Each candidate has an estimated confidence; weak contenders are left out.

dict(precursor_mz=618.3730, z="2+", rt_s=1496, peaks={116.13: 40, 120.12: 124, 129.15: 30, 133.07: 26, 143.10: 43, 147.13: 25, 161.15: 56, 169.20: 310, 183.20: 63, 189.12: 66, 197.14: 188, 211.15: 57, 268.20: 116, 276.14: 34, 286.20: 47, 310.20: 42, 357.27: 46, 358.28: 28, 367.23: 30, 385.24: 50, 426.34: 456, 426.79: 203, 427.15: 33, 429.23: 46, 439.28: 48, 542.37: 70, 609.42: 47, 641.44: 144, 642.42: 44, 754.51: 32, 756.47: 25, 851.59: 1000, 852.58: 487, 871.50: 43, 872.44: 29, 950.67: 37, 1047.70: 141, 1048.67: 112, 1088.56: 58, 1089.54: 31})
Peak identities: [(129.15, "y1-18"), (147.13, "y1"), (161.15, "a2"), (189.12, "b2"), (268.20, "b3-18"), (286.20, "b3"), (357.27, "a4"), (358.28, "y4"), (367.23, "b4-18"), (385.24, "b4"), (426.34, "y9^2"), (429.23, "y5"), (542.37, "y6"), (609.42, "prec-18^2"), (641.44, "y7"), (642.42, "y7 M+1"), (754.51, "y8"), (851.59, "y9"), (852.58, "y9 M+1"), (950.67, "y10"), (1047.70, "y11"), (1048.67, "y11 M+1")]
First choice: STPVPIVIAGGPK, almost certain
Molecular formula: C57H98N14O16
Precursor error: +2.4 ppm
Share of listed intensity explained: 69%
Backbone bonds with an ion: 9 of 12
From protein: 2-amino-3,7-dideoxy-D-threo-hept-6-ulosonate synthase (aroA', A9A236)
Protein positions: 189-201
Taxon: Nitrosopumilus maritimus
Observed mass: 1234.731 Da
Order taken from the database: S1-T2, G10-P12

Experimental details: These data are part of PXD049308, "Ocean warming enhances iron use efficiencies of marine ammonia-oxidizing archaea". The sample was sourced from Nitrosopumilus maritimus SCM1. Experimental condition: strain: SCM1; material: whole cells; medium: trace metal clean medium with 1 mM ammonia. Protease used: trypsin. The measurements were made on Orbitrap Fusion. Fragment m/z values are accurate only to about 0.5.